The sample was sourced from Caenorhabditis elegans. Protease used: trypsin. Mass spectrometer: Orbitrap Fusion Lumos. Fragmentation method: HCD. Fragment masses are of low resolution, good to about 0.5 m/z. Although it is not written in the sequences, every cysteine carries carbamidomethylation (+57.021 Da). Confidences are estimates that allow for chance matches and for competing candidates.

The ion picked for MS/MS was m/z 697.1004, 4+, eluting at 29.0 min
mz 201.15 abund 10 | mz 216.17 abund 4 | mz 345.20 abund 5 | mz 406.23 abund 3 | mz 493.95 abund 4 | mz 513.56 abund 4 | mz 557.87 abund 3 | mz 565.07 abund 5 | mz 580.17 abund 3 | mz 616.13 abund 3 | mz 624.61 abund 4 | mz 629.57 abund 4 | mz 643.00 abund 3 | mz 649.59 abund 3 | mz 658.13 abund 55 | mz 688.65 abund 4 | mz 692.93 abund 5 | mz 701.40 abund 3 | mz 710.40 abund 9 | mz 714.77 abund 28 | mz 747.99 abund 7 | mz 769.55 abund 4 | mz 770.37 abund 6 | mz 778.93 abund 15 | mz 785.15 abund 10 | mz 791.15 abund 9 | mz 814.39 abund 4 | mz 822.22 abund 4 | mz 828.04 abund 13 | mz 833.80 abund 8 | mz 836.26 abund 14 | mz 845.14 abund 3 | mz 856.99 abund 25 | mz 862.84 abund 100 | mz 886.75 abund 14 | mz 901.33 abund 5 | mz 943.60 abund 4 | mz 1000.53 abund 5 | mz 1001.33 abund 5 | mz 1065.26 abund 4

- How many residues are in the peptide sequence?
  25 amino acid residues.

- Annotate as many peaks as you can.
  406.23,y3 +MQK
714.77,y13^2
836.26,y15^2 +DQ
1000.53,y18^2 +DLT
710.40,y19^3 +K
833.80,y22^3 +QEI
862.84,y23^3 +S
201.15,b2 +SL
901.33,b8
658.13,b6 or y12^2
886.75,y16^2 or b17^2

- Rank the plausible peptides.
  SLSQEIKDLTDQLGEGGRSVHEMQK
Reliability: secure, 99%
Not ruled out: none found

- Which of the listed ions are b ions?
  b2 and b8.

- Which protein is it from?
  Myosin-4 (unc-54, P02566), residues 1513 to 1537.

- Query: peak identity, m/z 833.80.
  The signal at m/z 833.80 corresponds to y22^3, namely the last 22 residues (QEIKDLTDQLGEGGRSVHEMQK), charge 3+.